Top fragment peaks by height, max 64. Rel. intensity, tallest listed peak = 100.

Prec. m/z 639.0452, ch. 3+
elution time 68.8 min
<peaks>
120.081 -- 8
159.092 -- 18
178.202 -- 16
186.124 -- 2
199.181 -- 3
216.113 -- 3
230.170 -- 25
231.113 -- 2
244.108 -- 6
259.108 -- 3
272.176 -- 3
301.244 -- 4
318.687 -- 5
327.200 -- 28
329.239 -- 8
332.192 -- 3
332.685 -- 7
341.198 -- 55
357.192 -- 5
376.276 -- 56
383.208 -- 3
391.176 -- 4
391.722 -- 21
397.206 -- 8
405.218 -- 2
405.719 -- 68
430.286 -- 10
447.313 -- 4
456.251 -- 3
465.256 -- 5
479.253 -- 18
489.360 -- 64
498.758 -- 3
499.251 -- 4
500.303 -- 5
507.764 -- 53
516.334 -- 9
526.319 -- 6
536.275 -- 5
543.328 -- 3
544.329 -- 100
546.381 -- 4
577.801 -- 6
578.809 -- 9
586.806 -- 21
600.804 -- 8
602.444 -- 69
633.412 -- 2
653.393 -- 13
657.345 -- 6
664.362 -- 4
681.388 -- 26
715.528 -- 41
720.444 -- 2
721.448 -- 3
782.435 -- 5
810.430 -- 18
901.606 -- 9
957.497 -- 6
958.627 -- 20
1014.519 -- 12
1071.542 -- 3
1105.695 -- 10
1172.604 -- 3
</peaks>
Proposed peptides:
1. (tmt)-VTNHEFGWLLLK(tmt) - almost certain, 99%
Modified residues: a TMT 6/10/11-plex tag on the N-terminus and a TMT 6/10/11-plex tag on K12 | Formula: C86[13C]8H145N19[15N]2O21 | Calculated mass: 1914.1133 Da | Mass error: +0.2 ppm | Backbone bonds with an ion: 11 of 11 | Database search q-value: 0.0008 | Order not fixed by the main ion series: none
Assigned peaks: 120.081 is imm(F), 159.092 is imm(W), 216.113 is int GW-28, 230.170 is tag ion, 244.108 is int GW, 301.244 is a1, 329.239 is b1, 332.192 is b4-18(2+), 332.685 is b4-17(2+), 341.198 is b4(2+), 357.192 is int GWL, 376.276 is y1, 391.176 is int FGW, 397.206 is b5-17(2+), 405.719 is b5(2+), 430.286 is b2, 479.253 is b6(2+), 489.360 is y2, 498.758 is b7-18(2+), 499.251 is b7-17(2+), 507.764 is b7(2+), 516.334 is a3, 526.319 is b3-18, 544.329 is b3, 600.804 is b8(2+), 602.444 is y3, 653.393 is a4, 657.345 is b9(2+), 664.362 is b4-17, 681.388 is b4, 715.528 is y4, 782.435 is a5, 810.430 is b5, 901.606 is y5, 957.497 is b6, 958.627 is y6, 1014.519 is b7, 1105.695 is y7

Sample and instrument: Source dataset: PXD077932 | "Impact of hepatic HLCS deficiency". The sample is from Mus musculus. Sample details: run type: fraction series; material: liver; genotype: Hlcs floxed; time: 24 h fasted; tmt mix: eGFP-injected control and iCre-injected Hlcs liver knockout; fraction: 12. Protein digestion was performed with trypsin. These are HCD spectra acquired on Orbitrap Fusion Lumos.